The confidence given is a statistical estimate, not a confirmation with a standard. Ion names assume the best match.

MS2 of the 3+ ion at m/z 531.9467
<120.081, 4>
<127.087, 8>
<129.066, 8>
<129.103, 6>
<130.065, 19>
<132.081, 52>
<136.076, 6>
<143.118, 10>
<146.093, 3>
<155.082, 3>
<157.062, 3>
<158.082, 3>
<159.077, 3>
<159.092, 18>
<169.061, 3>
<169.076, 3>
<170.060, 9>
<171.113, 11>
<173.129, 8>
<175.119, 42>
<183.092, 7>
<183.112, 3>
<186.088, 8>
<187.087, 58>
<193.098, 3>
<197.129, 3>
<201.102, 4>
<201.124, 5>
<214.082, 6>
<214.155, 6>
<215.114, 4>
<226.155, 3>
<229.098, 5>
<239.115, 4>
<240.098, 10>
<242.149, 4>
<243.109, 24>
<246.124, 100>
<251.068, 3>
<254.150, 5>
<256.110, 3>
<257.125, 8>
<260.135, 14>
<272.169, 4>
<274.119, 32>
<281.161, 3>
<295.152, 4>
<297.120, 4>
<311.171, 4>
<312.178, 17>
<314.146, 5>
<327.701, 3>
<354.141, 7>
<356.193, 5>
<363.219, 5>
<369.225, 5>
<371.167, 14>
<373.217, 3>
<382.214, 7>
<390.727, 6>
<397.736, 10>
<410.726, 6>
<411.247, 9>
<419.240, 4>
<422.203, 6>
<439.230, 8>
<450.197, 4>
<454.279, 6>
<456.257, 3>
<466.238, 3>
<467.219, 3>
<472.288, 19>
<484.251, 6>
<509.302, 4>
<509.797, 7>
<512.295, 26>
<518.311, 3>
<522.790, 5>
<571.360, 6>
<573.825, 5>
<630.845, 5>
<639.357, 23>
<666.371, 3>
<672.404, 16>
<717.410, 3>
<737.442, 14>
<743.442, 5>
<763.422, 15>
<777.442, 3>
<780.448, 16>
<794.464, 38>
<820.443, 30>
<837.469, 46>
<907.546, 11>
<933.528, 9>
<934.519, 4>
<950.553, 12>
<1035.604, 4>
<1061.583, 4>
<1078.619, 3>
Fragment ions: none made
First choice: no confident match
Observed mass: 1592.818 Da

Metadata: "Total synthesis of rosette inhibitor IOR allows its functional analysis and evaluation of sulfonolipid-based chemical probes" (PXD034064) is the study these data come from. The enzyme used for digestion was trypsin.